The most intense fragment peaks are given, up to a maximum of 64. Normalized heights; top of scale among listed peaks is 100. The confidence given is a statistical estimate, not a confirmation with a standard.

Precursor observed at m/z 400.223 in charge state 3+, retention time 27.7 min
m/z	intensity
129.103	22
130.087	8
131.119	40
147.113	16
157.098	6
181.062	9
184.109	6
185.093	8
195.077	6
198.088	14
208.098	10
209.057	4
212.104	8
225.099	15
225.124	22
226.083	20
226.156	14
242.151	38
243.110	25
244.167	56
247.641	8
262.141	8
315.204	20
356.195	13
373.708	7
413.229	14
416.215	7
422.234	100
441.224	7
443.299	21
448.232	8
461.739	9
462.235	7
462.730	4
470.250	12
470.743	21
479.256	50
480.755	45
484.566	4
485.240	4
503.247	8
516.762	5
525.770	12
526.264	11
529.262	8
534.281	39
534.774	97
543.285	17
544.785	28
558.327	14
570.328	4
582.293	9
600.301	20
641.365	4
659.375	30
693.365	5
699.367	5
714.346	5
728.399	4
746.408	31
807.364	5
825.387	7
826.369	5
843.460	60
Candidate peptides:
* IQNPSTDKAPK (0.99)
Elemental formula: C51H87N15O18
Calculated monoisotopic mass: 1197.6354 Da
Matched intensity: 71%
Taxon: Homo sapiens
Observed mass: 1197.647 Da
Order not fixed by the main ion series: none
Marked peaks:
y1 147.11
y2 244.17
y3 315.20
y4 443.30
y5 558.33
y6 659.38
y7 746.41
y7++ 373.71
y8 843.46
y8++ 422.23
y9++ 479.26
y10++ 543.29
b2 242.15
b3 356.20
y1-H2O 129.10
y1-NH3 130.09
y2-H2O 226.16
y6-H2O 641.37
y7-H2O 728.40
y8-H2O++ 413.23
y9-H2O++ 470.25
y9-NH3++ 470.74
y10-H2O++ 534.28
y10-NH3++ 534.77
b2-NH3 225.12
internal PS-CO 157.10
internal NP-CO 184.11
internal PS 185.09
internal NP 212.10
internal QN 243.11
internal TDKA 416.22
internal PSTDK 529.26
internal PSTDKA 600.30

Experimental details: Species: Homo sapiens. Fragmentation = HCD.